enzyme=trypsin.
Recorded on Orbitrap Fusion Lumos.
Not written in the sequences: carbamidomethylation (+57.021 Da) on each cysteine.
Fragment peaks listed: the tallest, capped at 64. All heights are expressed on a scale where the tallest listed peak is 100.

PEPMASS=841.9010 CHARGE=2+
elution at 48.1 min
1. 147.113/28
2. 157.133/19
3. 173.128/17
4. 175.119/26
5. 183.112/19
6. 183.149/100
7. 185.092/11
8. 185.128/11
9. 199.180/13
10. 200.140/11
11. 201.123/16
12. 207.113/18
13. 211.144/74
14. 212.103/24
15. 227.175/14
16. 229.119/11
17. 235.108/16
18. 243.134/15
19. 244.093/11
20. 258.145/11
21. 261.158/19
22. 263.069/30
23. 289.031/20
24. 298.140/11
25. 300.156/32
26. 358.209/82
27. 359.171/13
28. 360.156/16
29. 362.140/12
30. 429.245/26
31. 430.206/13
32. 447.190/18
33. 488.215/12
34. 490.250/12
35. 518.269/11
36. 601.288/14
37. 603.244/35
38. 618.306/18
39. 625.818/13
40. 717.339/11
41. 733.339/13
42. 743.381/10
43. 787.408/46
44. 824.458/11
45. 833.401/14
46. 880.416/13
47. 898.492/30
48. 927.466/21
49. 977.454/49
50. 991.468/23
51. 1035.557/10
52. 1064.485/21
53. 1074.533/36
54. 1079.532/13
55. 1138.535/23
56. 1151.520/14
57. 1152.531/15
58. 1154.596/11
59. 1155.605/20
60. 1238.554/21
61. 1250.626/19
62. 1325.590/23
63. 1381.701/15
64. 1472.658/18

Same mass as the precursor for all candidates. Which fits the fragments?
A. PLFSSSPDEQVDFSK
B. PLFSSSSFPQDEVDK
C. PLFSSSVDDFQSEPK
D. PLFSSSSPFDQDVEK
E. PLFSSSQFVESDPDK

PLFSSSSPFDQDVEK, candidate D. Compare the matched b and y ions: 8 for A, 11 for B, 9 for C, 13 for D and 8 for E.

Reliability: 99%
Peaks accounted for:
a2	183.149
b3	358.209
b2	211.144
y8	977.454
int PFDQD	603.244
y1	147.113
y12	1325.590
y11	1238.554
y9	1064.485
int SPFD	447.190
y13	1472.658
y5	618.306
int PFD	360.156
y10 isotope	1152.531
precursor-NH3(2+)	833.401
y10	1151.520
b6-H2O	601.288
y7	880.416
y6	733.339
int PFDQ	488.215
y4	490.250
y2-H2O	258.145